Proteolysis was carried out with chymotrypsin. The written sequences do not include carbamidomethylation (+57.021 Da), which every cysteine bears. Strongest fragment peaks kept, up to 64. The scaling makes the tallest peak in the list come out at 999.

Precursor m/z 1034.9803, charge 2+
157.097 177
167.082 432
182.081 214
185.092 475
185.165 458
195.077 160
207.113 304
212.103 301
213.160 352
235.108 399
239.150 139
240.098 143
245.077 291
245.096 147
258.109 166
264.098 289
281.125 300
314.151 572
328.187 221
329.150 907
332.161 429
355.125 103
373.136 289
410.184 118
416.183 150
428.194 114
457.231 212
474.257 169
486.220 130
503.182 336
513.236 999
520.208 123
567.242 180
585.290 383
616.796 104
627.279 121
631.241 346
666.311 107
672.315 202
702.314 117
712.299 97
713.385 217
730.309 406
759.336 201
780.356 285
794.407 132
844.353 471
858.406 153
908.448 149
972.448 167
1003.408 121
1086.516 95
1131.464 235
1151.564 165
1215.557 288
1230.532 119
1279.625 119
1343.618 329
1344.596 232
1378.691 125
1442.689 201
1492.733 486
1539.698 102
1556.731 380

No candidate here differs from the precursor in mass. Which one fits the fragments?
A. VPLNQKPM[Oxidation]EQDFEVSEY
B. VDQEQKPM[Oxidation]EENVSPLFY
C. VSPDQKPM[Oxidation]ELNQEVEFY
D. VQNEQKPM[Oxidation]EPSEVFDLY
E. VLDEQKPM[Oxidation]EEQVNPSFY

Candidate E. Compare the matched b and y ions: 2 for A, 5 for B, 2 for C, 1 for D and 16 for E.

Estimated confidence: secure, 99%
Peak identities:
y1: 182.081
a2: 185.165
b2: 213.160
internal-PSF-H2O: 314.151
b3: 328.187
y2: 329.150
internal-PSF: 332.161
internal-DEQ-H2O: 355.125
internal-DEQ: 373.136
y3: 416.183
b4: 457.231
internal-LDEQ: 486.220
internal-PM[Oxidation]EE: 503.182
y4: 513.236
b5: 585.290
y5: 627.279
internal-PM[Oxidation]EEQ: 631.241
b11^2+: 672.315
b6: 713.385
internal-PM[Oxidation]EEQV: 730.309
b9: 1086.516
b10-CH4SO: 1151.564
b10: 1215.557
b11-CH4SO: 1279.625
b11: 1343.618
b12-CH4SO: 1378.691
b12: 1442.689
b13-CH4SO: 1492.733
b13-NH3: 1539.698
b13: 1556.731